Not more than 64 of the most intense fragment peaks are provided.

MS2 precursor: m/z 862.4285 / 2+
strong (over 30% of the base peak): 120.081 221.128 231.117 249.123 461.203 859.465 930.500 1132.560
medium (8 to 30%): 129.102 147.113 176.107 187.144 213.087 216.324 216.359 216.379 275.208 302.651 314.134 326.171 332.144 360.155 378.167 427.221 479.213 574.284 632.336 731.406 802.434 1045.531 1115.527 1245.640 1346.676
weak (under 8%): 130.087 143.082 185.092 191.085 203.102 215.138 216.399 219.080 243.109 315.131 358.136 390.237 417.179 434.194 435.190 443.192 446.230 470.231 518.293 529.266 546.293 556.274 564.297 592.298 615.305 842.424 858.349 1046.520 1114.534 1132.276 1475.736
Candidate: FTETISDAGAVNQDKK
Assignment confidence: 0.99
Modifications: none
Precursor error: +0.0 ppm
Explained intensity: 73%
Bonds covered: 14 of 15
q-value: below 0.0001
Protein match: Calcium-transporting ATPase (EmuJ_000244800, A0A087W259)
Position in protein: 188-203
Species: Echinococcus multilocularis
Neutral mass: 1722.842 Da
Annotation: y11 (1132.560), b4-18 (461.203), y9 (930.500), y8 (859.465), b2 (249.123), imm F (120.081), a2 (221.128), y5 (632.336), y10 (1045.531), y12 (1245.640), b4 (479.213), b3-18 (360.155), internal-TET-18 (314.134), y2 (275.208), y1-18 (129.102), internal-TI-28 (187.144), y6 (731.406), y7 (802.434), internal-TET (332.144), b5-18 (574.284), y1 (147.113), y11-17 (1115.527), b3 (378.167), y3 (390.237), y5-17 (615.305), y4 (518.293), internal-TI (215.138), internal-NQD (358.136), y14 (1475.736), internal-NQ (243.109), y1-17 (130.087), internal-DAGA (315.131), b5 (592.298)

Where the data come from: organism=Echinococcus multilocularis. Sample conditions: material: metacestode vesicle tissue; method: nanoLC C18, Q Exactive, data-dependent label-free. Digestion: trypsin. The technique used to fragment the peptides was HCD.